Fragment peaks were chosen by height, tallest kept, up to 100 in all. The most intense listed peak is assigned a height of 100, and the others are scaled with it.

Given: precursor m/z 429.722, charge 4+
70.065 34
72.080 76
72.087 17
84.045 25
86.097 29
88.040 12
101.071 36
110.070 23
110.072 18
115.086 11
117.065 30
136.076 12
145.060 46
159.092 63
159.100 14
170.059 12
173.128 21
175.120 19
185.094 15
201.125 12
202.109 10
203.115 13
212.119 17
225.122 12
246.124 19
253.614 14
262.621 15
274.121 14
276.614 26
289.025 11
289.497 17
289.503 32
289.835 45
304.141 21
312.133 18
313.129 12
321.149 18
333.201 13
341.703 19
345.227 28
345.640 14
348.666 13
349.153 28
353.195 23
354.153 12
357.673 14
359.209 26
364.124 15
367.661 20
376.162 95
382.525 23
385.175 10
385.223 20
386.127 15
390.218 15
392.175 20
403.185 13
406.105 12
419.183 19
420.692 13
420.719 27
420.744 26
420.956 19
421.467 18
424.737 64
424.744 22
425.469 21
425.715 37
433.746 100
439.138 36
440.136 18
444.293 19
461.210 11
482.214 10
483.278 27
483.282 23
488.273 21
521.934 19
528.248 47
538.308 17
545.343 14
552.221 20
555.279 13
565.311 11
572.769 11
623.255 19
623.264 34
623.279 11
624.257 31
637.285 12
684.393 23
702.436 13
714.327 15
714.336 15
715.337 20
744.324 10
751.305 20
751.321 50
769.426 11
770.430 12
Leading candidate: (+26)-DC(cam)HLAQVPSHTVVAR
Match confidence: 0.80
Observed mass: 1714.859 Da
Fragment ions:
m/z 433.746: y8++
m/z 376.162: b6++
m/z 72.080: immonium V
m/z 424.737: y8-H2O++
m/z 751.321: b6
m/z 439.138: b3
m/z 101.071: immonium Q
m/z 623.264: b5
m/z 70.065: immonium P
m/z 86.097: immonium L/I
m/z 345.227: y3
m/z 276.614: b4++
m/z 84.045: immonium Q-NH3
m/z 483.282: y9++
m/z 425.469: p-NH3++++
m/z 385.223: y7++
m/z 552.221: b4
m/z 341.703: y6++
m/z 444.293: y4
m/z 175.120: y1
m/z 110.072: immonium H
m/z 312.133: b5++
m/z 289.497: y8+++
m/z 538.308: y10-H2O++
m/z 545.343: y5
m/z 88.040: immonium D
m/z 769.426: y7
m/z 482.214: internal-C(cam)HLA

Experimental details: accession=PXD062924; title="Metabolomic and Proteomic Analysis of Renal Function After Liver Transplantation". The sample was prepared from Homo sapiens. The sample: run type: pooled QC; method: iterative MS/MS, 8 µl injection, HSA/immunoglobulin depleted. Cleavage enzyme: trypsin. The peptide ions were fragmented by CID.